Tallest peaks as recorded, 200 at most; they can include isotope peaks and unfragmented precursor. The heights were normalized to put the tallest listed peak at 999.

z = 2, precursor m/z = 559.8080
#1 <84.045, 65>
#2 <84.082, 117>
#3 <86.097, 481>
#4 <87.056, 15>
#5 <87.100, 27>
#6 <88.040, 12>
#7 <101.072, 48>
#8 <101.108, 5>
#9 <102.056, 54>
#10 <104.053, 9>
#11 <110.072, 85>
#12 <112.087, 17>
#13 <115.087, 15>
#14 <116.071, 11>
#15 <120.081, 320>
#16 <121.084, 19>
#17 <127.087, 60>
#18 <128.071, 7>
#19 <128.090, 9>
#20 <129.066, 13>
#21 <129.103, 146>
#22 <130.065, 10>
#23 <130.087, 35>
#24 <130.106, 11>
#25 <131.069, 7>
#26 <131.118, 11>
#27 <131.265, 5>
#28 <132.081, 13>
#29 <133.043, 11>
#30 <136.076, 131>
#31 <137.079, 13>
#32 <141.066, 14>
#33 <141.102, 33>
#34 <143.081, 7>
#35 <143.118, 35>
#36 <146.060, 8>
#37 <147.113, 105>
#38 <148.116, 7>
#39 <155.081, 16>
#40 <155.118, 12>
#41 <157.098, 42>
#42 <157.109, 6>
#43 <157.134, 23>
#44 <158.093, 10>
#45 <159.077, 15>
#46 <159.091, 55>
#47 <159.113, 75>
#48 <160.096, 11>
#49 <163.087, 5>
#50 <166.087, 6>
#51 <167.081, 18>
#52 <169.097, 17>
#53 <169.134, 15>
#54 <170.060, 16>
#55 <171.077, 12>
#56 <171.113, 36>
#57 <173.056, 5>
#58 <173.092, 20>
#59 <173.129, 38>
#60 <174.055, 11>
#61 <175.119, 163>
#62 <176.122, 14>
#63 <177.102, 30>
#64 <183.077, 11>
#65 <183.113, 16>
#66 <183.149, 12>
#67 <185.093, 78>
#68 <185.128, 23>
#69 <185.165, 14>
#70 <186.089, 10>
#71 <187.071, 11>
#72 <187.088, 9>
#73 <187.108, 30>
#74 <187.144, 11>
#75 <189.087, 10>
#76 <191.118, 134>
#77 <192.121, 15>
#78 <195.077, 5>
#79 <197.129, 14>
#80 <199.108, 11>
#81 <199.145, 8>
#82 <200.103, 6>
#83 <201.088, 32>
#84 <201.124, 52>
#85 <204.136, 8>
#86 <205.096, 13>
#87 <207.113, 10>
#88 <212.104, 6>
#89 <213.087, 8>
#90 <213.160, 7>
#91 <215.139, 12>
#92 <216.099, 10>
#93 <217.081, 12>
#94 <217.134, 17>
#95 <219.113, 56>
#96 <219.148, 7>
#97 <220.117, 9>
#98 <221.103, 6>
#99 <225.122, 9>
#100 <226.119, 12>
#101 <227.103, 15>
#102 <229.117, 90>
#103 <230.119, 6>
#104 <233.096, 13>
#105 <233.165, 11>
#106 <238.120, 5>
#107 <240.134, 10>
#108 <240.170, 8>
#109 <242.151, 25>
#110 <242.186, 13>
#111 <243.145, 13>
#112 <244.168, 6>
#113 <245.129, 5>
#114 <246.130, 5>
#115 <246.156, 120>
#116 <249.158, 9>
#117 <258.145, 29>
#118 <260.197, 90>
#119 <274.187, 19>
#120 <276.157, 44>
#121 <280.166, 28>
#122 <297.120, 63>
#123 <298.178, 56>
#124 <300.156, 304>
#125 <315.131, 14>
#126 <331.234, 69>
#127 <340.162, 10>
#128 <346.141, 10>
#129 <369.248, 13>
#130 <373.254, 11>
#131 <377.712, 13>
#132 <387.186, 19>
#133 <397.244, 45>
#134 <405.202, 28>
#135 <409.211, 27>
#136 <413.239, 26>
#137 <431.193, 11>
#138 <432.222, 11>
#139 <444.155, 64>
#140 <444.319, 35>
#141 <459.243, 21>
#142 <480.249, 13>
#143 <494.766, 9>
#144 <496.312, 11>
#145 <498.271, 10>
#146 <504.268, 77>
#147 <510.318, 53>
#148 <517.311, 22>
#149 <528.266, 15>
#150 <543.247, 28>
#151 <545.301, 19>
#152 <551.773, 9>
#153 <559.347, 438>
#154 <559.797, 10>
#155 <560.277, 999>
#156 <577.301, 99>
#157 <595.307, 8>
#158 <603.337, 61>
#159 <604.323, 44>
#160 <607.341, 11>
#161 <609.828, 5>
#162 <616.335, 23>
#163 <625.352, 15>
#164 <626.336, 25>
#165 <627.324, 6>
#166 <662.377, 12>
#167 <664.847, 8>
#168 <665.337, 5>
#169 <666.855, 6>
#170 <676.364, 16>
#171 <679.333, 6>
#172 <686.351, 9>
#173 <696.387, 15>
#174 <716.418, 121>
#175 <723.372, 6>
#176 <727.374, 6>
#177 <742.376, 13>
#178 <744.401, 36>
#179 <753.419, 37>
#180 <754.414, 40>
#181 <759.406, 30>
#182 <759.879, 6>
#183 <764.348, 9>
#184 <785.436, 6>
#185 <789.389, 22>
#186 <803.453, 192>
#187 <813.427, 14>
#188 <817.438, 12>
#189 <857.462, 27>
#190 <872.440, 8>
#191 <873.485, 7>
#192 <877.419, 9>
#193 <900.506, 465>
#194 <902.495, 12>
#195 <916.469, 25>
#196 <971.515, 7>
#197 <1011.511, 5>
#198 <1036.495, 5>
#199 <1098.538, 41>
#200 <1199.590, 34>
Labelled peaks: y1 at 147.113 | y2 at 276.157 | y3 at 405.202 | y4 at 504.268 | y5 at 603.337 | y6 at 716.418 | y7 at 803.453 | y8 at 900.506 | b2 at 219.113 | y1-H2O at 129.103 | y1-NH3 at 130.087 | y2-H2O at 258.145 | y3-H2O at 387.186 | y7-H2O at 785.436 | b5-H2O at 498.271 | a2 at 191.118 | internal-PSL-H2O at 280.166 | internal-PSL at 298.178 | internal-PSLV at 397.244 | internal-PSLVV at 496.312 | immonium E-H2O at 84.045 | immonium K-NH3 at 84.082 | immonium L/I at 86.097 | immonium K at 101.108 | immonium E at 102.056 | immonium F at 120.081 | immonium L/I isotope at 87.100 | immonium F isotope at 121.084 | y1-H2O isotope at 130.106 | y1 isotope at 148.116 | a2 isotope at 192.121 | b2 isotope at 220.117
Interpretation: FAPSLVVEEK
P(correct): 99%
Competing matches: -
Elemental formula: C52H83N11O16 | Monoisotopic mass: 1117.6019 Da | Precursor error: -0.4 ppm

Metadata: Material from Enterobacter cloacae was analysed. Experimental condition: strain: ATCC 23355; material: cell lysate; extract: streptavidin enrichment of click-labelled proteins. Proteolysis: trypsin. Spectra were acquired on Q Exactive Plus. The peak lists were processed by MaxQuant, which moves fragments of known charge to their 1+ m/z.